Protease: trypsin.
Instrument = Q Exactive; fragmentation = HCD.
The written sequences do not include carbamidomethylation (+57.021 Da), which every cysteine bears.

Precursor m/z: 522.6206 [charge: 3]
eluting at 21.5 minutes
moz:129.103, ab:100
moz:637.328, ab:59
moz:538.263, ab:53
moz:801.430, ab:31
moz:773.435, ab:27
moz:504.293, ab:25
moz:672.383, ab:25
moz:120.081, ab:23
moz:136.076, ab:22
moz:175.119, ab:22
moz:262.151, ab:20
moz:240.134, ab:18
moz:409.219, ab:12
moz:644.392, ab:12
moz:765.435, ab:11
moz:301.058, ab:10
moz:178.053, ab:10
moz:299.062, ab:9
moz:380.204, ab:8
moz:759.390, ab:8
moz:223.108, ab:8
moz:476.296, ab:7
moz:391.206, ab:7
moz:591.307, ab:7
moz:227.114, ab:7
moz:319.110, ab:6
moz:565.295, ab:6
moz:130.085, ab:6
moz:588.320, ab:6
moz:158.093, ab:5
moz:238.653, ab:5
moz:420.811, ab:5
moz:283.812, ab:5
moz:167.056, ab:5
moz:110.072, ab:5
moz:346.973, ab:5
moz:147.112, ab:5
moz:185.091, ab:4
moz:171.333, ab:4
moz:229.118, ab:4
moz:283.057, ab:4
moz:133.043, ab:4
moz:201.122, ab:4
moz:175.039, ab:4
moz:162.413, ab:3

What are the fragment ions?
ion	m/z
y1+ +R	175.119
y3+ +YA	409.219
y4+ +E	538.263
y5+ +V	637.328
y6+ +K	765.435
y10++	588.320
b3+ +SRF	391.206
b4+ +L	504.293
b6+ +PA	672.383
b7+ +E	801.430
y1-NH3+	158.093
b2-NH3+	227.114
a4+	476.296
a6+	644.392
a7+	773.435
int VE-CO	201.122
int VE	229.118
imm. F	120.081
imm. Y	136.076

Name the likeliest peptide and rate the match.
SRFLPAEKVEYAR
Confidence: secure, 99%

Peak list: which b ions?
b3, b4, b6 and b7.

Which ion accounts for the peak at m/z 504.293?
The peak at m/z 504.293 is assigned to b4+, which represents the first 4 residues (SRFL), charge 1+.

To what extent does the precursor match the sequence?
Against the calculated m/z of 522.6193, the error is +2.4 ppm.

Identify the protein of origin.
Apolipoprotein D (LOC106590494, A0A1S3QAT7), residues 147 to 159; the same sequence is also encoded elsewhere (other genes: 1).